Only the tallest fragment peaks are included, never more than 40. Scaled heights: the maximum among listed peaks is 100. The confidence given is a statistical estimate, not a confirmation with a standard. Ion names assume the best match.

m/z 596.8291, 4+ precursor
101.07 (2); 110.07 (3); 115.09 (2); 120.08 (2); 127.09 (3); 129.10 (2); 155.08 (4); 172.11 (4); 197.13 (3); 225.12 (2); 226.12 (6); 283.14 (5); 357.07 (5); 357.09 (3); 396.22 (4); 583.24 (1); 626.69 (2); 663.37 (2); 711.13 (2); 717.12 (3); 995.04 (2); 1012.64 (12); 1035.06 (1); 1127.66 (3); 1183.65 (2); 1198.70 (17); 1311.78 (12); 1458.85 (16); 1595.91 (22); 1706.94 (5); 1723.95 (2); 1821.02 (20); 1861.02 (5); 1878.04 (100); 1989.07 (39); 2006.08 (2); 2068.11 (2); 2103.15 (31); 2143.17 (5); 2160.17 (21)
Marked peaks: 1012.64: y8; 1127.66: y9; 1198.70: y10; 1311.78: y11; 1458.85: y12; 1595.91: y13; 1821.02: y15; 1878.04: y16; 626.69: y16+++; 2006.08: y17; 2103.15: y18; 2160.17: y19; 225.12: b2; 1706.94: y14-NH3; 1861.02: y16-NH3; 1989.07: y17-NH3; 995.04: y17-NH3++; 197.13: a2; 127.09: internal GP-CO; 155.08: internal GP; 226.12: internal PQ; 283.14: internal GPQ; 396.22: internal LGPQ; 101.07: imm Q; 110.07: imm H; 120.08: imm F
Peptide: [-17.0265]-QLGPQGPQHFIADLSKKQRPR
Assignment confidence: 99%
Precursor error: -0.0 ppm
Explained intensity: 90%
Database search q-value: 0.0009
From protein: Gastrin (Gast, P48757)
Protein's organism: Mus musculus
Residues the ladder does not order: Q1-L2, P7-Q8, L14-R21

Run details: The sample under study is from Mus musculus. FACS-sorted cells or tissue homogenised in 6 M guanidine HCl, 80% acetonitrile precipitation, HLB µElution SPE, reduction and alkylation; nano-flow LC-MS/MS on Q Exactive Plus, data-dependent acquisition, PEAKS identification. Protease: none.